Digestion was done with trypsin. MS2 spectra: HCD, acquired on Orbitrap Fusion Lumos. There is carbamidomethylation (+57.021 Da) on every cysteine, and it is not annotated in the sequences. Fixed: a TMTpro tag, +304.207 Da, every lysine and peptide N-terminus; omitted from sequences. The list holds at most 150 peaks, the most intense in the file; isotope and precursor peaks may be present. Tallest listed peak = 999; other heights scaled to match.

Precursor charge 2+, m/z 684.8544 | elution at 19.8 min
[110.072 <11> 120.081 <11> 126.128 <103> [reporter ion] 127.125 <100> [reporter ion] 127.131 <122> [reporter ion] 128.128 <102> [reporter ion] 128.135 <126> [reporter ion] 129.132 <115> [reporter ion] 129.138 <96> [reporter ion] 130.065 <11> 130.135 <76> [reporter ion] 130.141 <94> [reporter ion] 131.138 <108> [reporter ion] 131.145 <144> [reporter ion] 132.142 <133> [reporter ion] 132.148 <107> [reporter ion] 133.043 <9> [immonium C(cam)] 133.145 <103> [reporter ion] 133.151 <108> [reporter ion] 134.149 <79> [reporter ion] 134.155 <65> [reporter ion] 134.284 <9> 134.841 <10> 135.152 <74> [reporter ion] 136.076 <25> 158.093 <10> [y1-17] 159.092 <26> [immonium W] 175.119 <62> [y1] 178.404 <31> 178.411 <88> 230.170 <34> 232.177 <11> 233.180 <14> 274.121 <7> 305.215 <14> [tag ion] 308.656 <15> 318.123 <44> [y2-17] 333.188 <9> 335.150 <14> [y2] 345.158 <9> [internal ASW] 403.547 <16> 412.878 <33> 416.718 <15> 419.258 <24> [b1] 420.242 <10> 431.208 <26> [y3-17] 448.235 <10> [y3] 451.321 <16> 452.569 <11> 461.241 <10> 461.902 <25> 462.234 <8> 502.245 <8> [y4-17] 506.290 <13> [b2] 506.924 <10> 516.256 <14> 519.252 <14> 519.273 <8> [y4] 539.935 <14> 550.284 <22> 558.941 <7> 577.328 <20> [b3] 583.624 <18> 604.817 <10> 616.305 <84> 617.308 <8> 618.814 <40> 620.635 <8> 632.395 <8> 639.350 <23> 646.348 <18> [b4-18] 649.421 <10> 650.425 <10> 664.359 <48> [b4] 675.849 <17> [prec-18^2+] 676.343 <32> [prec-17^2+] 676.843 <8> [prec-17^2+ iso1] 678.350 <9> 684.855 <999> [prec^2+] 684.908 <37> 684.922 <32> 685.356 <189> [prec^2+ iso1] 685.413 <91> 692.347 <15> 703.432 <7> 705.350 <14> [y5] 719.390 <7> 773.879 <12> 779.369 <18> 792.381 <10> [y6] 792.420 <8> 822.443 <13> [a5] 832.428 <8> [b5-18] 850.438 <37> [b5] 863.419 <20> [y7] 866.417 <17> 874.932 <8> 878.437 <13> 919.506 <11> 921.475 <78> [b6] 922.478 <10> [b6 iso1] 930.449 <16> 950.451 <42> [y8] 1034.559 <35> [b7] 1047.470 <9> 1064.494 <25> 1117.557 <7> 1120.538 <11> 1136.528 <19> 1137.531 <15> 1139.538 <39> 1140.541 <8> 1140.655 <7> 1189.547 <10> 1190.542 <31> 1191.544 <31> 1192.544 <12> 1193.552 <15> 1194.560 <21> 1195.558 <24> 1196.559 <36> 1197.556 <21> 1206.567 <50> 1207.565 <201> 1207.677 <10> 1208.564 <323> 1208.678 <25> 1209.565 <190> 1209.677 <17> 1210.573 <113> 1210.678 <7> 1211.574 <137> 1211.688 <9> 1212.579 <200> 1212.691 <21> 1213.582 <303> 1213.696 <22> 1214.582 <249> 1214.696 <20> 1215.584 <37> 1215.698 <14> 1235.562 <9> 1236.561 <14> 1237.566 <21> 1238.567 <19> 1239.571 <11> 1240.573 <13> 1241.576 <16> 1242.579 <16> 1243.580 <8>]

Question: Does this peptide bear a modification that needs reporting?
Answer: None to report.

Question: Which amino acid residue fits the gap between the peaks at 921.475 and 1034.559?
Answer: The observed gap, 113.084, agrees with the residue mass of leucine or isoleucine (L/I), 113.084.

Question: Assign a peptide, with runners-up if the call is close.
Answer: NSASWALCR
Reliability: 99%
Close rivals: none in contention